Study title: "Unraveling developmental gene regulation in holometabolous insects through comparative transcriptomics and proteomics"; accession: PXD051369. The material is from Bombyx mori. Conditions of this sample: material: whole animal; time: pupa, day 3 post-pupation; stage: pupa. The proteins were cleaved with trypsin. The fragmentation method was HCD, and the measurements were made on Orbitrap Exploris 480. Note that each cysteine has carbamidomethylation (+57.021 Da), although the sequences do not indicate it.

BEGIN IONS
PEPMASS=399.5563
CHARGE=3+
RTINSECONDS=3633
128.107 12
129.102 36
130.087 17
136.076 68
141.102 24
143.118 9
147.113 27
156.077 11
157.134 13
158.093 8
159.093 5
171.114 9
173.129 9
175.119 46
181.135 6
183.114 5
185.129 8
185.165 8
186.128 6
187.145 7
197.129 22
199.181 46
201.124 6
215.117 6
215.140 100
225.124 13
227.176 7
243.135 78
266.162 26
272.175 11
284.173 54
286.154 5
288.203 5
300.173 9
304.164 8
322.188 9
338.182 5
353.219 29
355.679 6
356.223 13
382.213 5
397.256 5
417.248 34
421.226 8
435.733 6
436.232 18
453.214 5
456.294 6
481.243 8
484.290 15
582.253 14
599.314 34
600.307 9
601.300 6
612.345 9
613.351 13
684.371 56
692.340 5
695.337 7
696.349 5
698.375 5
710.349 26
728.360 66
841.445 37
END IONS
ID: IELIEDSIHK (very high)
Modified residues: none | Chemical formula: C53H89N13O18 | Calculated monoisotopic mass: 1195.6449 Da | Precursor error: +1.8 ppm | Cleavages seen: 8 of 9 | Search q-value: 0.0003 | Measured neutral mass: 1195.647 Da | Residues the ladder does not order: I1-E2
Peak annotations: 147.113: y1, 284.173: y2, 397.256: y3, 484.290: y4, 599.314: y5, 728.360: y6, 841.445: y7, 421.226: y7++, 243.135: b2, 356.223: b3, 129.102: y1-H2O, 130.087: y1-NH3, 266.162: y2-H2O, 710.349: y6-H2O, 355.679: y6-H2O++, 225.124: b2-H2O, 215.140: a2, 173.129: internal SI-CO, 183.114: internal SI-H2O, 199.181: internal LI-CO, 201.124: internal SI, 227.176: internal LI, 338.182: internal SIH, 453.214: internal DSIH